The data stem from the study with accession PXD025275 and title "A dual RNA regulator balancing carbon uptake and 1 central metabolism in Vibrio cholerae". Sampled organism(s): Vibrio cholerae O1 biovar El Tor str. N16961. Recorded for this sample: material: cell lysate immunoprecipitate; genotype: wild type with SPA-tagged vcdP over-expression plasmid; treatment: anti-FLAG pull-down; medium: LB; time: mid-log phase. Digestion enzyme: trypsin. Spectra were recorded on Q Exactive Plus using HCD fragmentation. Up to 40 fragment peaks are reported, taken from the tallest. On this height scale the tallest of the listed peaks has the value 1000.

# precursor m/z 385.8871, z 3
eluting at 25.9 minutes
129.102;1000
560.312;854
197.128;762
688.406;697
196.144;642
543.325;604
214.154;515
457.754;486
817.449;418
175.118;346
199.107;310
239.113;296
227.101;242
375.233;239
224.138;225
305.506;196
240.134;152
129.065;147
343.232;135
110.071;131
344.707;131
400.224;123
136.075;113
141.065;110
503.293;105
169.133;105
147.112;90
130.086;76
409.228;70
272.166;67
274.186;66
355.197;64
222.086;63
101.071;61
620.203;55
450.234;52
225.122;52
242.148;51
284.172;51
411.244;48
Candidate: QLPEKGQTVR
Confidence in the match: confident, 99%
Molecular formula: C49H86N16O16
Calculated mass: 1154.6408 Da
Error: -1.1 ppm
Protein match: Transcription antitermination protein RfaH (rfaH, Q9KTB3)
Location: 111-120
Protein's organism: Vibrio cholerae
Precursor neutral mass: 1154.639 Da
What each peak is:
129.102;1000 ?
560.312;854 y_5+
197.128;762 ?
688.406;697 y_6+
196.144;642 ?
543.325;604 ?
214.154;515 a_2+
457.754;486 y_8++
817.449;418 y_7+
175.118;346 y_1+
199.107;310 internal-PE-CO
239.113;296 ?
227.101;242 internal-PE
375.233;239 y_3+
224.138;225 b_2-H2O+
305.506;196 y_8+++
240.134;152 ?
129.065;147 ?
343.232;135 ?
110.071;131 ?
344.707;131 y_6++
400.224;123 y_7-H2O++
136.075;113 ?
141.065;110 ?
503.293;105 y_4+
169.133;105 ?
147.112;90 ?
130.086;76 ?
409.228;70 y_7++
272.166;67 ?
274.186;66 y_2+
355.197;64 internal-PEK
222.086;63 ?
101.071;61 a_1+
620.203;55 ?
450.234;52 b_4-H2O+
225.122;52 b_2-NH3+
242.148;51 b_2+
284.172;51 ?
411.244;48 ?